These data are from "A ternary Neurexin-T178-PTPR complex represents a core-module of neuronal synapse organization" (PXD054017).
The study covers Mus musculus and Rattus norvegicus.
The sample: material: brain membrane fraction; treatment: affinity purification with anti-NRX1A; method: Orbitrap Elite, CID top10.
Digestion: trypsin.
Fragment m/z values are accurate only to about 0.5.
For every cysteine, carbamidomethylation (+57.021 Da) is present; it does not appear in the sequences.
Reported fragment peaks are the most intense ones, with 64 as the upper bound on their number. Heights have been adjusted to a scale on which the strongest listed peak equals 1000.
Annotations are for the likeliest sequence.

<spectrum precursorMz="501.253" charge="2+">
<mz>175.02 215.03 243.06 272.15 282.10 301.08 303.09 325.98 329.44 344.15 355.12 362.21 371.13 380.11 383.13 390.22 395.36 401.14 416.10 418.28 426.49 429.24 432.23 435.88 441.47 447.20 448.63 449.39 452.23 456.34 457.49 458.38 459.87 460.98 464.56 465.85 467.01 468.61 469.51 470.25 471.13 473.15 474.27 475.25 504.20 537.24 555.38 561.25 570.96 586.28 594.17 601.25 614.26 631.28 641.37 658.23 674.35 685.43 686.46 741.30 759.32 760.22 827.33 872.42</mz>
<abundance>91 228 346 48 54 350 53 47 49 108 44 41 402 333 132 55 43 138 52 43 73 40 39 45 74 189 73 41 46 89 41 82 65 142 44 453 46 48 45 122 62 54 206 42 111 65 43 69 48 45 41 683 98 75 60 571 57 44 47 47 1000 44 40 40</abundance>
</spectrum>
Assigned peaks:
y1 175.02
y3 390.22
y4 447.20
y5 504.20
y6 601.25
y6²⁺ 301.08
y7 658.23
y8 759.32
y8²⁺ 380.11
b2 243.06
b3 344.15
b4 401.14
b9 827.33
y2-NH3 272.15
y4-H2O 429.24
y8-H2O 741.30
y8-H2O²⁺ 371.13
b4-H2O 383.13
b6-H2O 537.24
b7-H2O 594.17
a2 215.03
a5 470.25
y8 iso1 760.22
Peptide call: LETGPGGTNR
Chance of being right: 99%
Modifications: none; Chemical formula: C40H68N14O16; Calculated mass: 1000.4938 Da; Explained intensity: 64%